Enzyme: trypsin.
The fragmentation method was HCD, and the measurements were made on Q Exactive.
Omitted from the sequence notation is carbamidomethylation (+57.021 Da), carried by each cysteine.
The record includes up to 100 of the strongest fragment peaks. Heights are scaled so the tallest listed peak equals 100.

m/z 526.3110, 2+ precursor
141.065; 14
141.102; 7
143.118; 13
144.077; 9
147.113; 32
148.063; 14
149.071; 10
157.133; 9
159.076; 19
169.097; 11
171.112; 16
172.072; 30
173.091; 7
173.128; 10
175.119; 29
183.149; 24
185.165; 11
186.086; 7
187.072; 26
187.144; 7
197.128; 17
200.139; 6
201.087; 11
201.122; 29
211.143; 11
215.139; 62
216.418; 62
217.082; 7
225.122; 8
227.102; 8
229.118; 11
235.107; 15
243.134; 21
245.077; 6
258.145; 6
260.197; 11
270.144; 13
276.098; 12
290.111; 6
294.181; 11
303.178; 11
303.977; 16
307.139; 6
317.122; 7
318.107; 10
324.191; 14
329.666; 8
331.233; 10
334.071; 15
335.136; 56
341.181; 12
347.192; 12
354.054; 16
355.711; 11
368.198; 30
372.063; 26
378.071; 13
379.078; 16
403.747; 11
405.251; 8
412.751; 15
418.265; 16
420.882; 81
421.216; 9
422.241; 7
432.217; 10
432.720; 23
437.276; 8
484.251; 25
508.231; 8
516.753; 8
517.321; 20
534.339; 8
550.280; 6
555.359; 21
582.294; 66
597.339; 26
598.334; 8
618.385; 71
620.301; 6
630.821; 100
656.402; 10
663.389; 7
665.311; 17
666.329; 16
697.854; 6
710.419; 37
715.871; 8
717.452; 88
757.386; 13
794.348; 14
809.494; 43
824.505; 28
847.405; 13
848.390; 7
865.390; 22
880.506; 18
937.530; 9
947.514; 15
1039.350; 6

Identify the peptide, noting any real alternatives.
1. EIVLLHAEK 99%

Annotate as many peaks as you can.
{"147.113": "y1", "347.192": "y3", "484.251": "y4", "597.339": "y5", "710.419": "y6", "355.711": "y6^2+", "809.494": "y7", "405.251": "y7^2+", "243.134": "b2", "258.145": "y2-18", "225.122": "b2-18", "324.191": "b3-18", "437.276": "b4-18", "215.139": "a2"}
Further peaks fit a co-eluting peptide: NGYVTVSAIK, 2+, precursor 526.29. Ions: b2 172.072, y2 260.197, y3 331.233, b3 335.136, y4 418.265, y6 618.385, y7 717.452, y9 937.530